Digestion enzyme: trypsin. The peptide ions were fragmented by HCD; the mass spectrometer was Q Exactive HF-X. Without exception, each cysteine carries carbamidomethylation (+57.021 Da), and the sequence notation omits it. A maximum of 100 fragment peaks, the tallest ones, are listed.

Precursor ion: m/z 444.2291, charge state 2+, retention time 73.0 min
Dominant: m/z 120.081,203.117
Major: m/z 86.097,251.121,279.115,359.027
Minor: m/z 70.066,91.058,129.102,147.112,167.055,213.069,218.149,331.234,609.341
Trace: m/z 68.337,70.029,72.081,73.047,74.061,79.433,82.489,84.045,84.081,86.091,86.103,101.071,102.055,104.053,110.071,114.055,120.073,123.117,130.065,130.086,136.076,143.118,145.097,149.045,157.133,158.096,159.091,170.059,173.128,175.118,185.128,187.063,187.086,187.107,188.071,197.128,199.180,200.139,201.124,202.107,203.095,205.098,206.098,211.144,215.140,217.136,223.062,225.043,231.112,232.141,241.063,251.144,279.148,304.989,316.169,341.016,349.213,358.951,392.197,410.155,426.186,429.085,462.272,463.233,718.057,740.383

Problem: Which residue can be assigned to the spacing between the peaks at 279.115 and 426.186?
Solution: The gap comes to 147.071. The residue that fits is phenylalanine (F), residue mass 147.068.

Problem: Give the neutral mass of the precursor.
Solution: 886.444 Da, obtained as 2 × (m/z − 1.00728).

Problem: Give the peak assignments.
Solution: 147.11 y(1), 218.15 y(2), 331.23 y(3), 462.27 y(4), 609.34 y(5), 740.38 y(6), 279.12 b(2), 426.19 b(3), 129.10 y(1)-18, 130.09 y(1)-17, 200.14 y(2)-18, 201.12 y(2)-17, 251.12 a(2), 157.13 internal-IA-28, 185.13 internal-IA, 316.17 internal-MIA, 392.20 internal-FMI, 410.16 internal-MFM, 463.23 internal-FMIA, 84.08 immonium K-17, 86.10 immonium L/I, 104.05 immonium M, 120.08 immonium F

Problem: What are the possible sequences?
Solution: FMFMIAK - very strong

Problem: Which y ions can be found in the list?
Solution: y1, y2, y3, y4, y5 and y6.

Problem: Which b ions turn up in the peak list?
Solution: b2 and b3.

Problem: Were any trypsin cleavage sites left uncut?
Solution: Zero missed sites.

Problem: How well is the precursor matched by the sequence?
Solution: The calculated m/z equals 444.2295; accordingly, the error equals -1.0 ppm.